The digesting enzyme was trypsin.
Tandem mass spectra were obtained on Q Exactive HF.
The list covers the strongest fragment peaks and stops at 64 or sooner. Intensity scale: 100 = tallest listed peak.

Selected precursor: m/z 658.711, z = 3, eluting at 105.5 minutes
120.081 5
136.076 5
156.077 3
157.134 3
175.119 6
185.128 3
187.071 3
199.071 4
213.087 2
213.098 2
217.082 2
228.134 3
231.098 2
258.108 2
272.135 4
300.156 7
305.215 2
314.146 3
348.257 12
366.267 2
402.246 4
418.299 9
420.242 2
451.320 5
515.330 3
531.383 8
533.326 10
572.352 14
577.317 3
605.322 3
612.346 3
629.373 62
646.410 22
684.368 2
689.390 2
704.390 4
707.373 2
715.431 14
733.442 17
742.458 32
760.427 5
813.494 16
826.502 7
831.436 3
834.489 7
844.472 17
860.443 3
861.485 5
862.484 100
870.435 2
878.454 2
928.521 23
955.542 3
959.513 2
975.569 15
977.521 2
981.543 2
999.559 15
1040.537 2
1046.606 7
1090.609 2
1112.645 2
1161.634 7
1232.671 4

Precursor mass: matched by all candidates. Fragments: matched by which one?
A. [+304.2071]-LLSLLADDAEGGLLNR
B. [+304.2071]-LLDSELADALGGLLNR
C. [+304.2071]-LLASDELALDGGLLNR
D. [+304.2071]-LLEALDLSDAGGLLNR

[+304.2071]-LLDSELADALGGLLNR, candidate B.

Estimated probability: 0.99
Fragment ions: 175.119 y1, 402.246 y3, 515.330 y4, 572.352 y5, 629.373 y6, 742.458 y7, 813.494 y8, 928.521 y9, 999.559 y10, 1112.645 y11, 418.299 b1, 531.383 b2, 646.410 b3, 733.442 b4, 862.484 b5, 975.569 b6, 1046.606 b7, 1161.634 b8, 1232.671 b9, 272.135 y2-NH3, 612.346 y6-NH3, 981.543 y10-H2O, 715.431 b4-H2O, 844.472 b5-H2O, 834.489 a5, 157.134 LA-CO internal, 185.128 LA internal, 187.071 AD internal, 199.071 SE-H2O internal, 217.082 SE internal, 228.134 LN internal, 258.108 ADA internal, 300.156 LAD internal, 305.215 intact tag